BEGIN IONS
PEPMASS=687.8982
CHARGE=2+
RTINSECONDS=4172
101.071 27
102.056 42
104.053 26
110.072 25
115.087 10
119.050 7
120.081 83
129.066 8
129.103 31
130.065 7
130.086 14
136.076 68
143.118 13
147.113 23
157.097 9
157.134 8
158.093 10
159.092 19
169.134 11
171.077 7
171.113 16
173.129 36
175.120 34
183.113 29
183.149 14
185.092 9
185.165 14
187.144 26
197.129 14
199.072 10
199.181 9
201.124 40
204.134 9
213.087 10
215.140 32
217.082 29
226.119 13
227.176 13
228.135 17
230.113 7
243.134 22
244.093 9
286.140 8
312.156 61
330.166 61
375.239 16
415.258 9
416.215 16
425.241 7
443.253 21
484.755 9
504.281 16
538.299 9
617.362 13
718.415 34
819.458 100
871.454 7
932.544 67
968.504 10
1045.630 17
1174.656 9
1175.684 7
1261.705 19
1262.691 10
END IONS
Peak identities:
* 175.120 = y1 +R
* 375.239 = y3 +SL
* 504.281 = y4 +E
* 617.362 = y5 +I
* 718.415 = y6 +T
* 819.458 = y7 +T
* 932.544 = y8 +L
* 1045.630 = y9 +L
* 1174.656 = y10 +E
* 1261.705 = y11 +S
* 201.124 = b2 +IS
* 330.166 = b3 +E
* 443.253 = b4 +L
* 158.093 = y1-NH3
* 183.113 = b2-H2O
* 312.156 = b3-H2O
* 425.241 = b4-H2O
* 173.129 = a2
* 415.258 = a4
* 187.144 = int LT-CO
* 197.129 = int LT-H2O
* 199.072 = int SE-H2O
* 199.181 = int LL-CO
* 215.140 = int LT
* 217.082 = int SE
* 227.176 = int LL
* 243.134 = int EL
* 102.056 = Imm-E
Assignment: ISELLTTIESLR (prob. 99%)
Modifications: none
Calculated monoisotopic mass: 1373.7766 Da
Precursor mass error: +3.8 ppm
Share of listed intensity explained: 57%
Backbone bonds with an ion: 10 of 11

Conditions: Apparently 1 µg total protein injected on a Q Exactive with a 12 cm column at room temperature; acetic acid may have been used in extraction. The protein sample was treated with trypsin for digestion. Fragmentation type: HCD.